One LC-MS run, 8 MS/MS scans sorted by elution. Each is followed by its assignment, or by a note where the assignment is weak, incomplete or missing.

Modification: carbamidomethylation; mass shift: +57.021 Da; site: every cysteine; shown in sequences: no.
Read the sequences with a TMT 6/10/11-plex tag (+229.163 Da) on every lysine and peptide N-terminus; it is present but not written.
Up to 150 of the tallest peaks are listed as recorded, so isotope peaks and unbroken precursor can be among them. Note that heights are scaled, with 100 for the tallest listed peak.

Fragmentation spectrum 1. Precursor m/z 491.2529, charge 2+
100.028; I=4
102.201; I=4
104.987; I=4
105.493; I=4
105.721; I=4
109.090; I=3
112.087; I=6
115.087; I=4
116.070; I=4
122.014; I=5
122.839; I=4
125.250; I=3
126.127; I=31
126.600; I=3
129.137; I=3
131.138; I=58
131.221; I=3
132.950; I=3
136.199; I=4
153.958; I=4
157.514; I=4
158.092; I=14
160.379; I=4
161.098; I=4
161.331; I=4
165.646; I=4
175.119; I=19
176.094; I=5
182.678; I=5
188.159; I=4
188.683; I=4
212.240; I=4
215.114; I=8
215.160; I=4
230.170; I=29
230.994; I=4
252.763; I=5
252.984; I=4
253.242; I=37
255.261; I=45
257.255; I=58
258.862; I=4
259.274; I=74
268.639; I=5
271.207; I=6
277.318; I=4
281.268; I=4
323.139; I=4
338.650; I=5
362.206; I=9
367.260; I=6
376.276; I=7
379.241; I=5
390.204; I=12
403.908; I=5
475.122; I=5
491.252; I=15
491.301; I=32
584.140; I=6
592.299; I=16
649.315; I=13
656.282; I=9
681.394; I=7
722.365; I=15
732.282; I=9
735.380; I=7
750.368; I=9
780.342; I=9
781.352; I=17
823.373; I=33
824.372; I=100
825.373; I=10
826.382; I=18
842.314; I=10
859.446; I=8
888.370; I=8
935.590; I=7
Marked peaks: 112.087 imm(R-NH3); 126.127 reporter; 129.137 reporter; 131.138 reporter; 158.092 y1-NH3; 175.119 y1; 215.114 y2-NH3; 230.170 intact tag; 362.206 a1; 390.204 b1; 491.252 precursor(2+); 592.299 b3; 649.315 b4; 750.368 b5
Proposed peptide: CTTGTGR - possible, 55%
Measured neutral mass: 980.491 Da

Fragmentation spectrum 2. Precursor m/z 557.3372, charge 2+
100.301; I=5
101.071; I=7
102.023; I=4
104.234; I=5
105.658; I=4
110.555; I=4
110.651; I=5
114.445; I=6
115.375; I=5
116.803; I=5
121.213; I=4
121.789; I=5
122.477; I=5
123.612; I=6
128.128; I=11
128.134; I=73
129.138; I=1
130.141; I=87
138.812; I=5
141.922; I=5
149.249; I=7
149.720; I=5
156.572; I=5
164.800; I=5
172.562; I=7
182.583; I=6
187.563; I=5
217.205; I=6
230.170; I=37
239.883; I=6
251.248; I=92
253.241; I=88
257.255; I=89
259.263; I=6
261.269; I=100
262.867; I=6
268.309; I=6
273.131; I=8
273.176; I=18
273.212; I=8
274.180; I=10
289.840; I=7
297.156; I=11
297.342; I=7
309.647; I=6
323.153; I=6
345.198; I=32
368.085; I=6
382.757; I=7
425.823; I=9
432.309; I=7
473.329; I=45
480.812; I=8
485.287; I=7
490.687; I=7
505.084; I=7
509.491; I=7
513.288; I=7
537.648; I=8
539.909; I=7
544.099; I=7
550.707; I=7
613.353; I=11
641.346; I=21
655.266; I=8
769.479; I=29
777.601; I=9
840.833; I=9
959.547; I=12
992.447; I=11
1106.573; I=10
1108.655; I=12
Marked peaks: none
Proposed peptide: no peptide assigned
Measured neutral mass: 1112.660 Da

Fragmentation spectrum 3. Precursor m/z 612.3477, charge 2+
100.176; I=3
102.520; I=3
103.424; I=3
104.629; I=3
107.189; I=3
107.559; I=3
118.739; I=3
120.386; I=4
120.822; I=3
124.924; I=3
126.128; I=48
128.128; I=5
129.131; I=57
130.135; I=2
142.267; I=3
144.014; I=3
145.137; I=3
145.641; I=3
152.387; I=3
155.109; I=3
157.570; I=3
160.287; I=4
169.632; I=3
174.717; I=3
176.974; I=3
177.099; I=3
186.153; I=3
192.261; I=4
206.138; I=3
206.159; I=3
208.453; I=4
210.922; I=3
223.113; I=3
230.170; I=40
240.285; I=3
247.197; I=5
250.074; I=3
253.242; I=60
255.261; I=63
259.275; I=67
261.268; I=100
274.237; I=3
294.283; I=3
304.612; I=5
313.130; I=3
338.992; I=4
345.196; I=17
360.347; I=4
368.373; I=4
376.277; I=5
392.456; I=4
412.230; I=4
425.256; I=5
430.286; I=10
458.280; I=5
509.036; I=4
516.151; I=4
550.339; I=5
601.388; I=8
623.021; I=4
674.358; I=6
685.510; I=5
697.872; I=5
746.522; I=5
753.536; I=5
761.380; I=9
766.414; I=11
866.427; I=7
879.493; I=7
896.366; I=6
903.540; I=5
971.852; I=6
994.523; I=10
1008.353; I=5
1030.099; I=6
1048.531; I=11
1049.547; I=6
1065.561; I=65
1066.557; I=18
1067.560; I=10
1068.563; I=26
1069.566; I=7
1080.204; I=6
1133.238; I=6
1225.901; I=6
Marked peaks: 126.128 reporter; 128.128 reporter; 129.131 reporter; 130.135 reporter; 230.170 intact tag; 345.196 b1; 376.277 y1; 430.286 a2; 458.280 b2; 550.339 y3; 674.358 b4; 761.380 b5; 766.414 y5; 879.493 y6
Proposed peptide: DLSESSK - unlikely, 35%
Measured neutral mass: 1222.681 Da

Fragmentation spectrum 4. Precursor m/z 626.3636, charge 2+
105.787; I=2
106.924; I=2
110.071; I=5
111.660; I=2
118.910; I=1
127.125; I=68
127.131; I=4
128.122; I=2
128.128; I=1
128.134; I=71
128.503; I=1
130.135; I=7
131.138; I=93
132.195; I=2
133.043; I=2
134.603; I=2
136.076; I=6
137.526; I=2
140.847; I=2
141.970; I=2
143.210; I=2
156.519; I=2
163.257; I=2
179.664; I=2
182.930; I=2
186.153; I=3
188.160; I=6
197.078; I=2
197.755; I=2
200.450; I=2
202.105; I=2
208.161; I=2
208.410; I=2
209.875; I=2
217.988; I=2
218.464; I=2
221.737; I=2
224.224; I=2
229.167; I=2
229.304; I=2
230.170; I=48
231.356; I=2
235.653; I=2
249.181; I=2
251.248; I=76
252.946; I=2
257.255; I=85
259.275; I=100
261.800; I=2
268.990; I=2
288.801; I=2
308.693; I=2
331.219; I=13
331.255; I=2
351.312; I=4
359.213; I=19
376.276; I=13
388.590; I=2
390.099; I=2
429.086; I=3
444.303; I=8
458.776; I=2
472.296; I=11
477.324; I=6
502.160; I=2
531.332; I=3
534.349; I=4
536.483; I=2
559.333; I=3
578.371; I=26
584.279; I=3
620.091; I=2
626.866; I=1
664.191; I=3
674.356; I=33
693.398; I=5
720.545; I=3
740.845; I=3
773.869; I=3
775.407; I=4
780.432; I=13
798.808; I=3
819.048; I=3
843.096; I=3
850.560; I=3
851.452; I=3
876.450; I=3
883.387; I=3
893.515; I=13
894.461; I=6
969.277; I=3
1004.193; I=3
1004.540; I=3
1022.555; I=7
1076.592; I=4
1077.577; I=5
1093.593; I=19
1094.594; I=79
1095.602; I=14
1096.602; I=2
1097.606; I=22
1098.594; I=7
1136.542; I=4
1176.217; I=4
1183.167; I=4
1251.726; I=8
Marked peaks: 127.125 reporter; 127.131 reporter; 128.122 reporter; 128.128 reporter; 128.134 reporter; 130.135 reporter; 131.138 reporter; 230.170 intact tag; 331.219 a1; 359.213 b1; 376.276 y1; 444.303 a2; 472.296 b2; 477.324 y2; 531.332 a3; 559.333 b3; 578.371 y3; 674.356 b4; 693.398 y4; 775.407 b5; 780.432 y5; 876.450 b6; 893.515 y6; 1251.726 precursor
Proposed peptide: ELSDTTK - likely, 80%
Measured neutral mass: 1250.713 Da

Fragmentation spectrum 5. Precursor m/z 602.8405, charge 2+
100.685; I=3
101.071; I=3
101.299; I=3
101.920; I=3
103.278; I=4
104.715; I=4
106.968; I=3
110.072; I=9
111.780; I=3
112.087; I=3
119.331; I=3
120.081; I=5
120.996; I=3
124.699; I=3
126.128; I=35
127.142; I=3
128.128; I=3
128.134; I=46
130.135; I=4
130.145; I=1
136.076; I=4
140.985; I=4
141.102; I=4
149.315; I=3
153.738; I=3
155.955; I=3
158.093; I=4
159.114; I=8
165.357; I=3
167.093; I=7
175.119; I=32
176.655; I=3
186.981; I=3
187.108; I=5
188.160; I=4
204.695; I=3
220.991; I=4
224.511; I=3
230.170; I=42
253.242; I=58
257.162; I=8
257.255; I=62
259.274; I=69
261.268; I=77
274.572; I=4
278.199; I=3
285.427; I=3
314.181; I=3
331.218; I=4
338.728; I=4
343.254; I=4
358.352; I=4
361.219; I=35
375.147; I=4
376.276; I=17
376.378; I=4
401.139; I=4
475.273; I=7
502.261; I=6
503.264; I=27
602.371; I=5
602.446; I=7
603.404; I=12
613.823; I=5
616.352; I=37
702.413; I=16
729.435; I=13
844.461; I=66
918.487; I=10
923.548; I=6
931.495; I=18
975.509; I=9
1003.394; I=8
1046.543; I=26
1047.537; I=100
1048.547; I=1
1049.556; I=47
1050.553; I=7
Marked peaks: 112.087 imm(R-NH3); 126.128 reporter; 128.128 reporter; 128.134 reporter; 130.135 reporter; 130.145 reporter; 158.093 y1-NH3; 175.119 y1; 230.170 intact tag; 257.162 y2-NH3; 361.219 y3; 475.273 a3; 503.264 b3; 616.352 b4; 702.413 y6; 729.435 b5; 844.461 b6; 918.487 y8; 931.495 b7
Proposed peptide: GSELLDSVR - probable, 85%
Calculated mass: 1203.6662 Da; Share of listed intensity explained: 38%; Backbone bonds with an ion: 7 of 8; Protein match: Myosin XVIII (MGAL_10B019248, A0A8B6FHP7); Residues: 1097-1105; Taxon: Mytilus galloprovincialis; Measured neutral mass: 1203.666 Da

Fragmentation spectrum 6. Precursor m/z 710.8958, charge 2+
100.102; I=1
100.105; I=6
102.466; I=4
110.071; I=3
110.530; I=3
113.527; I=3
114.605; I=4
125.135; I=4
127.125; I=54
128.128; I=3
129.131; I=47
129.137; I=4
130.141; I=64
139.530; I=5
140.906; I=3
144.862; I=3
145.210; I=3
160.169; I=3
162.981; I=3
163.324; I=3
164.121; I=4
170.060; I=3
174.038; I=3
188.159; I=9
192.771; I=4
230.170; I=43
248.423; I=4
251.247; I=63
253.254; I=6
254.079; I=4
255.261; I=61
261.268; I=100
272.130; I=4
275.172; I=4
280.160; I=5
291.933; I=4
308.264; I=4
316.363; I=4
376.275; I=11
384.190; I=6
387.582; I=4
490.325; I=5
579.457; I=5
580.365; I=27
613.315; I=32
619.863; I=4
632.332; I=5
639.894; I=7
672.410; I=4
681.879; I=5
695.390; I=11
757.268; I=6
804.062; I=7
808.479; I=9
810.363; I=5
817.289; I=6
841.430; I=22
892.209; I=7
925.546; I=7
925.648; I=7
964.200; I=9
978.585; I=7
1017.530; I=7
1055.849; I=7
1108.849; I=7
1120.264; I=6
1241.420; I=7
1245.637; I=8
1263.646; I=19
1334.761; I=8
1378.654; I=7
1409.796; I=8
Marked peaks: none
Proposed peptide: not identified
Measured neutral mass: 1419.777 Da

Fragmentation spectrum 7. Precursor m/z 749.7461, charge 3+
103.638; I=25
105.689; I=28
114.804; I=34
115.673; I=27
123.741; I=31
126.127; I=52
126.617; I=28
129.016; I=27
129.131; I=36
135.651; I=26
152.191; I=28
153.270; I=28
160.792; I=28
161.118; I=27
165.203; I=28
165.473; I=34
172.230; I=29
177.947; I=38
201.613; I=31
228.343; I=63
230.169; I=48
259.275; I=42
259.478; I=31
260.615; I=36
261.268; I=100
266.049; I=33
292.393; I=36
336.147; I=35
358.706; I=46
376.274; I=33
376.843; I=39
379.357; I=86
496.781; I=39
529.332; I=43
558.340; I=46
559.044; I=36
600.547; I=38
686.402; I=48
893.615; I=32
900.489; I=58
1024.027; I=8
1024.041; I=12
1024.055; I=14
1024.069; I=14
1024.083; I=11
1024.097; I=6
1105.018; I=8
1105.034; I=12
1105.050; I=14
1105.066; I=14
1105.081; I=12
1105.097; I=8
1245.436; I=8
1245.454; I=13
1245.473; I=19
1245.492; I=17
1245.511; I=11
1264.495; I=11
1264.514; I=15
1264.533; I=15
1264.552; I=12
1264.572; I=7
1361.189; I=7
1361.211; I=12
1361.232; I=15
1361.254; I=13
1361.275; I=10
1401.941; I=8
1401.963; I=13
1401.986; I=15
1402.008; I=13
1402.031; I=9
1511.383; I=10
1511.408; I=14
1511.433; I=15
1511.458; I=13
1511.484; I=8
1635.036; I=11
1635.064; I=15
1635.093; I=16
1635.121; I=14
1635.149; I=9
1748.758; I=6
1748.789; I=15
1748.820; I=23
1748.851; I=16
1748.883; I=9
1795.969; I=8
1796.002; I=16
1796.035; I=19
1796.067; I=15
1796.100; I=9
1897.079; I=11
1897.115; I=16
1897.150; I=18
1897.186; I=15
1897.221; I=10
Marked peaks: none
Proposed peptide: unassigned
Measured neutral mass: 2246.216 Da

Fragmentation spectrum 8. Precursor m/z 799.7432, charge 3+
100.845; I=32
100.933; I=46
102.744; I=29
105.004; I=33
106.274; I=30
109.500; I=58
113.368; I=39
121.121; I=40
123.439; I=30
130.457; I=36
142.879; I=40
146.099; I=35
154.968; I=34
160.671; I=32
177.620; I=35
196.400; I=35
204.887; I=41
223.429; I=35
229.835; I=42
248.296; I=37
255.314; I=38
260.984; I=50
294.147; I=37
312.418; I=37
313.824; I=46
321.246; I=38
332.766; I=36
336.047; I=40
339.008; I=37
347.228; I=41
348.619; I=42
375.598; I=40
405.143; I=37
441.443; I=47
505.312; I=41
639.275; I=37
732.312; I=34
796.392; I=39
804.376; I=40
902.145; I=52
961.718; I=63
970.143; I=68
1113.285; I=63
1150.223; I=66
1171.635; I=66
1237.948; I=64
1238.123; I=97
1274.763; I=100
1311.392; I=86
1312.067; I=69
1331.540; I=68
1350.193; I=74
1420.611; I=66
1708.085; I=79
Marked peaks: none
Proposed peptide: no peptide assigned
Measured neutral mass: 2396.208 Da

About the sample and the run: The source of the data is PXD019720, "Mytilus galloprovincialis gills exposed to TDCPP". The sample material stems from Mytilus galloprovincialis. Conditions of this sample: run type: fraction series; material: gills; mixed conditions: control, solvent control (acetone) and TDCPP 10 µg/L at 7 and 28 days; extract: high pH reversed-phase peptide fraction; fraction: fraction 3. The peptides come from proteins digested with trypsin. Analysis was carried out on LTQ Orbitrap Elite.